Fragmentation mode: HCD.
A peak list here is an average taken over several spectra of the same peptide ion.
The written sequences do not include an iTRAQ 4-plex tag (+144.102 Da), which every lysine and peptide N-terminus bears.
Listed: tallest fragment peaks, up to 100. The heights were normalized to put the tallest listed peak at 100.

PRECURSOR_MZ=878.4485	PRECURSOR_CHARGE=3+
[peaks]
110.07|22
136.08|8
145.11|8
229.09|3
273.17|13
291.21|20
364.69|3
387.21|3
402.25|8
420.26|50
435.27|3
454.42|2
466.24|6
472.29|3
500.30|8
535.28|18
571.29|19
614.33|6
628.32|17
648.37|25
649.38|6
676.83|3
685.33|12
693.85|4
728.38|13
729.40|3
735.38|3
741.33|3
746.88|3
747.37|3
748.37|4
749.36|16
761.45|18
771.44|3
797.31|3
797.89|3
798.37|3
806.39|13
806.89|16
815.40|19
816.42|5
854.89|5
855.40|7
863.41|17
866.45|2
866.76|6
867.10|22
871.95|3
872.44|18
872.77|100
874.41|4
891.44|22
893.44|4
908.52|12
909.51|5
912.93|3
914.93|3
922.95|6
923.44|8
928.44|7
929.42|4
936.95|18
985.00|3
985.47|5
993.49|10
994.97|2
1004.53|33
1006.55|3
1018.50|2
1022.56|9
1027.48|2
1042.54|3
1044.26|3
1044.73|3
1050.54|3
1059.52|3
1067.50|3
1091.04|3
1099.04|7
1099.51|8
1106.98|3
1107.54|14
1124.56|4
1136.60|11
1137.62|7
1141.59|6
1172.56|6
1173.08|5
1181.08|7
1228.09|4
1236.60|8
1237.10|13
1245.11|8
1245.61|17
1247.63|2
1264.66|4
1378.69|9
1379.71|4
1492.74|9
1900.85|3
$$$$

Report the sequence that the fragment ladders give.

The 3+ precursor at m/z 878.4485 corresponds to a neutral mass of 2632.324 Da.

y fragments, read from the C-terminus, starting with one water and one proton (19.018):
y1 291.21: +272.19 = K(+144.10)
y2 420.26: +129.05 = E
y3 535.28: +115.02 = D
y4 648.37: +113.09 = L/I
y5 761.45: +113.08 = L/I
y6 908.52: +147.07 = F
y7 1022.56: +114.04 = N
y8 1136.60: +114.04 = N
y9 1264.66: +128.06 = Q
y10 1378.69: +114.03 = N
y11 1492.74: +114.05 = N
Intact peptide (MH+) less the final y ion: 1140.59 = an unresolved gap

Reading the b ions from the N-terminus, with a proton (1.007) as the start:
b1 273.17: +272.16 = Q with the terminal +144.10
b2 387.21: +114.04 = N
b3 500.30: +113.09 = L/I
b4 614.33: +114.03 = N
b5 728.38: +114.05 = N
b6 891.44: +163.06 = Y
b7 1004.53: +113.09 = L/I
b8 1141.59: +137.06 = H

Record: peptide QNLNNYLHNNQNNFILDEK, matched; mass 2632.324 Da, calculated. Telling L from I takes more than these masses.

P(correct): 0.99
Assignments:
y1: 291.21
y2: 420.26
y3: 535.28
y4: 648.37
y5: 761.45
y6: 908.52
y7: 1022.56
y8: 1136.60
y9: 1264.66
y10: 1378.69
y11: 1492.74
y11++: 746.88
y12++: 815.40
y13++: 871.95
y18++: 1181.08
b1: 273.17
b2: 387.21
b3: 500.30
b4: 614.33
b5: 728.38
b6: 891.44
b7: 1004.53
b8: 1141.59
b8++: 571.29
b9++: 628.32
b10++: 685.33
b11++: 749.36
b12++: 806.39
b13++: 863.41
b14++: 936.95
b15++: 993.49
b17++: 1107.54
y2-H2O: 402.25
y9-NH3: 1247.63
y12-NH3++: 806.89
y18-NH3++: 1172.56
b6-NH3: 874.41
b8-NH3: 1124.56
b10-NH3++: 676.83
b12-NH3++: 797.89
b13-NH3++: 854.89
b14-NH3++: 928.44
b17-NH3++: 1099.04
a3: 472.29
precursor-H2O+++: 872.44
precursor-NH3+++: 872.77
NN internal: 229.09
immonium H: 110.07
immonium Y: 136.08
whole tag: 145.11
y4 iso1: 649.38
b13-NH3++ iso1: 855.40
y6 iso1: 909.51
y8 iso1: 1137.62
y10 iso1: 1379.71